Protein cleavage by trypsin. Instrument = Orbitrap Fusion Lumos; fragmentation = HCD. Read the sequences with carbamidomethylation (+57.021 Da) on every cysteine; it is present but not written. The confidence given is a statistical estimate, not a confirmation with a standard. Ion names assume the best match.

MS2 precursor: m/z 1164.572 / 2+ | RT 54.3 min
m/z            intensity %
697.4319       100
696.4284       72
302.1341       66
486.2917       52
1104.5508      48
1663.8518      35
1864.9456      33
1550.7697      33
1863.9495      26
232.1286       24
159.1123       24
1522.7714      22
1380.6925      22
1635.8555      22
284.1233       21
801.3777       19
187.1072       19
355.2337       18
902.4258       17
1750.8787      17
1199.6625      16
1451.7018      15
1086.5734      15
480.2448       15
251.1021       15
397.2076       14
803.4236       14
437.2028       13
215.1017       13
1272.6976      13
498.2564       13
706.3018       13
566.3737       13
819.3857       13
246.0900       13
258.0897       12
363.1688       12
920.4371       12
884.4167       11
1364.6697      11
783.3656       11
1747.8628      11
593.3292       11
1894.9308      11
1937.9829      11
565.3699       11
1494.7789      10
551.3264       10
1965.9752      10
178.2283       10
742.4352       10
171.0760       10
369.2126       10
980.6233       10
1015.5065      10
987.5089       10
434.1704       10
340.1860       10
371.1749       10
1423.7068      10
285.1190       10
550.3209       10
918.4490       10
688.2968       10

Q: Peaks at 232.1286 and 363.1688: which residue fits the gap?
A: Subtraction gives 131.0402, which matches the residue mass of methionine (M) (131.0405).

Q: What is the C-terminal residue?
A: V = valine.

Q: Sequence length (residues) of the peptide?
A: The peptide has 21 residues.

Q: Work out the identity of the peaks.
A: 232.1286 [y2 +NV] | 363.1688 [y3 +M] | 1380.6925 [y13] | 1863.9495 [y17] | 187.1072 [b2 +SV] | 302.1341 [b3 +D] | 1104.5508 [b9] | 1451.7018 [b12 +PSY] | 1550.7697 [b13 +V] | 1663.8518 [b14 +L] | 1750.8787 [b15 +S] | 1894.9308 [b17 +GS] | 1965.9752 [b18 +A] | 215.1017 [y2-NH3] | 284.1233 [b3-H2O] | 159.1123 [a2] | 1423.7068 [a12] | 1522.7714 [a13] | 1635.8555 [a14] | 1937.9829 [a18] | 371.1749 [int(PCL)] | 1864.9456 [y17+i]

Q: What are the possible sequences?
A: SVDYPCLLRPSYVLSGSAMNV (confident, 99%)

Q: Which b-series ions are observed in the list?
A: b2, b3, b9, b12, b13, b14, b15, b17 and b18.

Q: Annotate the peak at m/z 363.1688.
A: Identity of m/z 363.1688: y3 - the last 3 residues (MNV), charge 1+.

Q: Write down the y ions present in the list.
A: y2, y3, y13 and y17.

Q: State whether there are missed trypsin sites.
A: None.